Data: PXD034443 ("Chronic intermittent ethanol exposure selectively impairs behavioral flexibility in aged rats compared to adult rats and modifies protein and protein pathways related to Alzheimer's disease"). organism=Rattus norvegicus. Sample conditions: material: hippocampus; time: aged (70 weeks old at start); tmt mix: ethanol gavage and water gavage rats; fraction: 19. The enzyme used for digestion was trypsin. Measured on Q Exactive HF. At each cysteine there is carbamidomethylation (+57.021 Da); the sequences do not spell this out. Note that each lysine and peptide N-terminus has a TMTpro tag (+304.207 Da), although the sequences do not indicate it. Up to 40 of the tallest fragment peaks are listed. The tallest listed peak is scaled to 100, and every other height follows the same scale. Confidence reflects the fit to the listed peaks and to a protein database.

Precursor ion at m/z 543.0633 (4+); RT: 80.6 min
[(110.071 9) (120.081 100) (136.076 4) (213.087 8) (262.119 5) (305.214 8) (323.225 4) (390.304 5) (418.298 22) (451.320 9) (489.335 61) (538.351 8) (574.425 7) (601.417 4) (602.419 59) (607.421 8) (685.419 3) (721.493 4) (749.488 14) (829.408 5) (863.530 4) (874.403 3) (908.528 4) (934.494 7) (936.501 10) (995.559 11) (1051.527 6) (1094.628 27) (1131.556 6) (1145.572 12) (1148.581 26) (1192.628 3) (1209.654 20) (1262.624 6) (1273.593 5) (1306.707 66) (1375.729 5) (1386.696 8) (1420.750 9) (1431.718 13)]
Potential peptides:
* LALFNPDVSWDRK (prob. 99%)
Modified residues: only the fixed ones
Formula: C88[13C]14H159N21[15N]4O26
Calculated mass: 2168.2239 Da
Cleavages seen: 11 of 12
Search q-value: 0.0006
Measured neutral mass: 2168.224 Da
Identified fragments:
120.08 → imm(F)
213.09 → PD internal
262.12 → FN internal
305.21 → whole tag
390.30 → a1
418.30 → b1
451.32 → y1
489.34 → b2
574.43 → a3
602.42 → b3
607.42 → y2
721.49 → a4
749.49 → b4
863.53 → b5
908.53 → y4
995.56 → y5
1094.63 → y6
1192.63 → y7-NH3
1209.65 → y7
1306.71 → y8
1420.75 → y9